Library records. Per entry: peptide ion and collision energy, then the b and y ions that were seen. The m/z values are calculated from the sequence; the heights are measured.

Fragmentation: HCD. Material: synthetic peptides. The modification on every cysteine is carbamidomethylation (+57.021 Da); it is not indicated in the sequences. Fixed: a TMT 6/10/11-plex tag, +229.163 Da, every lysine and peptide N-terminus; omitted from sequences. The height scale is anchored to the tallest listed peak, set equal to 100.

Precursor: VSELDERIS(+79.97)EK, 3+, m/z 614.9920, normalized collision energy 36
329.239: 16% b1
376.276: 26% y1
416.271: 7% b2
471.255: 2% y5^2+
505.318: 15% y2
529.788: 25% b7^2+
535.776: 20% y6^2+
545.313: 22% b3
586.330: 4% b8^2+
658.397: 10% b4
672.317: 2% y3
773.424: 100% b5
902.467: 5% b6

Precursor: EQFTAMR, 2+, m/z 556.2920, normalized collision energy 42
175.119: 100% y1
306.159: 8% y2
359.213: 30% b1
377.197: 10% y3
478.244: 9% y4
487.271: 64% b2
625.313: 13% y5
634.340: 40% b3
735.387: 53% b4
753.371: 34% y6
806.425: 44% b5
937.465: 13% b6

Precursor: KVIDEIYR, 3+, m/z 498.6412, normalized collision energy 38
175.119: 44% y1
294.218: 18% b1^2+
338.182: 5% y2
343.752: 15% b2^2+
400.294: 9% b3^2+
451.266: 17% y3
457.807: 72% b4^2+
522.329: 100% b5^2+
578.871: 29% b6^2+
580.309: 40% y4
587.428: 3% b1
660.402: 12% b7^2+
695.336: 13% y5
808.420: 11% y6
907.488: 11% y7
1043.650: 5% b5

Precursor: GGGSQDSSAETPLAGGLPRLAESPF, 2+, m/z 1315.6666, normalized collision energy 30
263.139: 8% y2
287.192: 7% b1
344.213: 4% b2
350.171: 3% y3
401.235: 3% b3
488.267: 6% b4
616.325: 11% b5
731.352: 100% b6
818.384: 9% b7
905.416: 11% b8
916.489: 27% y8
976.453: 11% b9
984.503: 10% b19^2+
1029.573: 3% y9
1041.045: 8% b20^2+
1076.563: 18% b21^2+
1086.594: 7% y10
1105.496: 47% b10
1141.085: 86% b22^2+
1143.616: 30% y11
1184.601: 55% b23^2+
1206.544: 44% b11
1214.653: 15% y12
1233.127: 8% b24^2+
1416.680: 12% b13
1424.790: 51% y14
1487.718: 14% b14
1525.837: 26% y15
1544.739: 5% b15
1601.760: 4% b16
1654.880: 5% y16
1714.844: 12% b17
1725.917: 5% y17
1812.949: 3% y18
1899.981: 25% y19

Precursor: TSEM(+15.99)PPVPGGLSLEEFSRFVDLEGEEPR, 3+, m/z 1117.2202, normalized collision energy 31
272.172: 100% y2
331.218: 11% b1
401.214: 11% y3
547.292: 33% b3
587.278: 33% y5
694.328: 44% b4
829.405: 89% y7
987.502: 22% b7
1182.079: 22% y21^2+
1261.128: 22% b21^2+
1280.140: 11% y23^2+
1328.666: 22% y24^2+

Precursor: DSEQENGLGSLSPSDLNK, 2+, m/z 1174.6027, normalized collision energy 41
345.197: 93% b1
376.276: 73% y1
432.229: 48% b2
490.319: 64% y2
561.272: 100% b3
603.403: 87% y3
689.330: 70% b4
718.430: 18% y4
805.462: 9% y5
818.373: 54% b5
902.514: 65% y6
932.416: 47% b6
989.437: 40% b7
1102.521: 18% b8
1159.543: 15% b9
1189.663: 3% y9
1246.575: 15% b10

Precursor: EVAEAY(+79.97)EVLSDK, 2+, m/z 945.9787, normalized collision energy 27
359.213: 30% b1
376.276: 100% y1
458.281: 43% b2
491.303: 11% y2
529.318: 28% b3
578.335: 29% y3
658.361: 35% b4
691.419: 23% y4
729.398: 13% b5
790.487: 10% y5
919.530: 7% y6
972.428: 7% b6
1101.470: 11% b7
1162.559: 10% y7
1200.539: 13% b8
1233.597: 24% y8
1313.623: 15% b9
1362.639: 7% y9
1433.676: 19% y10
1515.682: 33% b11
1532.745: 14% y11

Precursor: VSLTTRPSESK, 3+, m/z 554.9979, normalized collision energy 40
329.239: 38% b1
376.276: 25% y1
388.721: 12% y5^2+
416.271: 35% b2
444.279: 26% b6^2+
463.308: 45% y2
466.772: 3% y6^2+
517.296: 5% y7^2+
529.355: 36% b3
536.322: 2% b8^2+
567.819: 5% y8^2+
592.350: 24% y3
600.843: 7% b9^2+
624.361: 6% y9^2+
630.402: 34% b4
644.359: 7% b10^2+
667.878: 37% y10^2+
679.382: 37% y4
731.450: 22% b5
776.435: 100% y5
1200.679: 1% b9
1334.748: 8% y10

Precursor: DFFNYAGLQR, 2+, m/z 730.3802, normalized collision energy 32
175.119: 51% y1
303.178: 7% y2
345.197: 59% b1
473.283: 7% y4
492.266: 26% b2
544.320: 15% y5
639.334: 25% b3
707.383: 19% y6
753.377: 63% b4
821.426: 29% y7
916.440: 44% b5
968.495: 37% y8
987.477: 47% b6
1044.499: 100% b7
1115.563: 89% y9
1157.583: 40% b8
1285.641: 30% b9